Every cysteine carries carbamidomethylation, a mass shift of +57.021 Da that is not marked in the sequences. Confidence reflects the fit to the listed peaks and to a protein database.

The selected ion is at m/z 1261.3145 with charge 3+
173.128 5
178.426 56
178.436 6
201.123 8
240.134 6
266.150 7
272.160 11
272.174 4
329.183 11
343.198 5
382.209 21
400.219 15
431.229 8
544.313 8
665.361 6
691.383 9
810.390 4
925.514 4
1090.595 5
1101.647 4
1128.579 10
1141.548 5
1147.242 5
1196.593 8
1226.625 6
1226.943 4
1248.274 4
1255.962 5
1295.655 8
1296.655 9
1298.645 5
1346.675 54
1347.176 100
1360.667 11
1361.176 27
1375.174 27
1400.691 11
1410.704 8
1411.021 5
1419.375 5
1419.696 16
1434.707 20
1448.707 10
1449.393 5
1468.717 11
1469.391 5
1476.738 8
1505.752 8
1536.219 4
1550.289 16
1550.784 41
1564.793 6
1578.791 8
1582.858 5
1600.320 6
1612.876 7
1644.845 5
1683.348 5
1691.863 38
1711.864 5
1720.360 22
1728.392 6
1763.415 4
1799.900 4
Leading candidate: GTVAAPSVFIFPPSDEQLKSGTASVVCLLNNFYPR - 90%
Elemental formula: C172H265N43O51S; Error: +0.8 ppm; Matched intensity: 51%; Backbone bonds with an ion: 9 of 34; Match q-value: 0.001; Protein match: Immunoglobulin kappa light chain (P0DOX7); Location: 108-142; Protein's organism: Homo sapiens; Precursor neutral mass: 3780.922 Da; Order taken from the database: G1-A4, P6-V8, I10-F11, P12-V25, C27-L29, N30-Y33, P34-R35
Interpreted peaks:
- y2, 272.174
- y6, 810.390
- y9, 1196.593
- y10, 1295.655
- y24 2+, 1346.675
- y26 2+, 1476.738
- y27 2+, 1550.289
- y30 2+, 1691.863
- b4, 329.183
- b5, 400.219
- b11, 1090.595
- y30-NH3 2+, 1683.348
- b3-H2O, 240.134
- b5-H2O, 382.209
- b8-H2O, 665.361
- b10-H2O, 925.514
- internal-TVA, 272.160
- internal-TVAA, 343.198
- internal-PSVF, 431.229
- internal-PSVFI, 544.313
- internal-PSVFIF, 691.383
- y10 13C, 1296.655
- y24 2+ 13C, 1347.176
- y27 2+ 13C, 1550.784

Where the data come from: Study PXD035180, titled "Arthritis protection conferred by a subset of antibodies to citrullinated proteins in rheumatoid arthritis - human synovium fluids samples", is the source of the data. This sample is of Homo sapiens origin. Experimental condition: material: synovial fluid, immunoprecipitated; clinical group: rheumatoid arthritis. Digestion was done with trypsin. Precursors were fragmented using HCD; instrument: Orbitrap Fusion Lumos.